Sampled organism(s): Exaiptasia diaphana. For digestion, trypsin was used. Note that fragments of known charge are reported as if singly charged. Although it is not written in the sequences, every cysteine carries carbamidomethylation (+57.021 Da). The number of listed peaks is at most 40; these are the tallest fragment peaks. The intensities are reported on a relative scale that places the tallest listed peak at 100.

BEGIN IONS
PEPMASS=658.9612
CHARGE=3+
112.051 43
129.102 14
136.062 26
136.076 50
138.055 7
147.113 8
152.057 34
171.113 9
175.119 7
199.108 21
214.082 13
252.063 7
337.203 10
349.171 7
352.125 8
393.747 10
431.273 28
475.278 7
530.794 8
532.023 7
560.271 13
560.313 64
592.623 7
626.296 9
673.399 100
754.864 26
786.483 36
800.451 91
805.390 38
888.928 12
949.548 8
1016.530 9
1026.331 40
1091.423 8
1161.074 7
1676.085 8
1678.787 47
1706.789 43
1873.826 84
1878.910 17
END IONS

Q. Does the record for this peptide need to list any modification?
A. Yes. On the peptide: phosphorylation on S3.

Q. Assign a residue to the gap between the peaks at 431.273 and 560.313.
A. The two peaks differ by 129.040; this matches glutamate (E), residue mass 129.043.

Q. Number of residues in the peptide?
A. Residues: 16.

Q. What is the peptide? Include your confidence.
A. TPS(+79.97)TGEEDEYLIEQKR - 85%; alternatively T(+79.97)PSTGEEDEYLIEQKR - 10%
The fragments leave the site open.

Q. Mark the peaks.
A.
175.119 y1
431.273 y3
560.313 y4
673.399 y5
337.203 y5²⁺
786.483 y6
393.747 y6²⁺
949.548 y7
475.278 y7²⁺
754.864 y12²⁺
805.390 y13²⁺
1873.826 y15
199.108 b2
1026.331 b9
530.794 y8-H2O²⁺
1678.787 y14-H3PO4
1091.423 b10-H3PO4
171.113 a2
136.076 Y immonium

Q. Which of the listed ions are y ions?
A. y1, y3, y4, y5, y6, y7, y12, y13 and y15.

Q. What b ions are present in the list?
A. b2 and b9.